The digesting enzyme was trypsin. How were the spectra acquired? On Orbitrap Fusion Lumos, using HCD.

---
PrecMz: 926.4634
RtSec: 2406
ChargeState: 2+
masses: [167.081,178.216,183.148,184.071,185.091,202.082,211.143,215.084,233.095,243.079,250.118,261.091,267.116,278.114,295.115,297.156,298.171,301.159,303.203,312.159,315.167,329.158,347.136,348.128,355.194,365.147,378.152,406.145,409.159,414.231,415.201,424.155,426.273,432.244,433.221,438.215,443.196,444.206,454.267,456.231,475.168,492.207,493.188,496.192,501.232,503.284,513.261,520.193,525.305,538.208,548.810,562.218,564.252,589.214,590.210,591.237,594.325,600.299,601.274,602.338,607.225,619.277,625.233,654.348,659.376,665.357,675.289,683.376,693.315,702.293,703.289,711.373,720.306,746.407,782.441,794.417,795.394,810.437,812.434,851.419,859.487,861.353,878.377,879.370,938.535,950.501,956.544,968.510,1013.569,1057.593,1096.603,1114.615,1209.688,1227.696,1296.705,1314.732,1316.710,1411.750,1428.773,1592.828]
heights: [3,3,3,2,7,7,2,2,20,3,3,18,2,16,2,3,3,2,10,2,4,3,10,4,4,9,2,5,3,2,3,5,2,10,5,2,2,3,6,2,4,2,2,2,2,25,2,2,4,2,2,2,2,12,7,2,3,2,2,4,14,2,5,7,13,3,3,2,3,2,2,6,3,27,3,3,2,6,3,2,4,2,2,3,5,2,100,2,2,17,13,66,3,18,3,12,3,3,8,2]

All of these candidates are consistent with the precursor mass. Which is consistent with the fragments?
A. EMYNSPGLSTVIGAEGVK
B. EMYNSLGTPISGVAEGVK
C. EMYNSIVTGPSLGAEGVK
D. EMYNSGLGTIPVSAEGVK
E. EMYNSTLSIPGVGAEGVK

(B)
The matched b and y ions number 9 for A, 15 for B, 10 for C, 10 for D and 11 for E.

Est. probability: 99%
Fragment annotation: 183.148 int(PI-CO); 184.071 int(NS-H2O); 202.082 int(NS); 211.143 int(PI); 233.095 a_2; 243.079 b_2-H2O; 250.118 int(YN-CO); 261.091 b_2; 267.116 int(MY-CO); 278.114 int(YN); 295.115 int(MY); 297.156 int(NSL-H2O); 303.203 y_3; 315.167 int(NSL); 347.136 int(YNS-H2O); 365.147 int(YNS); 406.145 b_3-H2O; 409.159 int(MYN); 424.155 b_3; 432.244 y_4; 454.267 int(PISGV); 503.284 y_5; 520.193 b_4-H2O; 525.305 int(PISGVA); 548.810 y_12-H2O^2; 607.225 b_5-H2O; 625.233 b_5; 659.376 y_7; 720.306 b_6-H2O; 746.407 y_8; 859.487 y_9; 878.377 b_8-H2O; 938.535 y_10-H2O; 956.544 y_10; 1057.593 y_11; 1096.603 y_12-H2O; 1114.615 y_12; 1209.688 y_13-H2O; 1227.696 y_13; 1314.732 y_14; 1411.750 y_15-NH3; 1428.773 y_15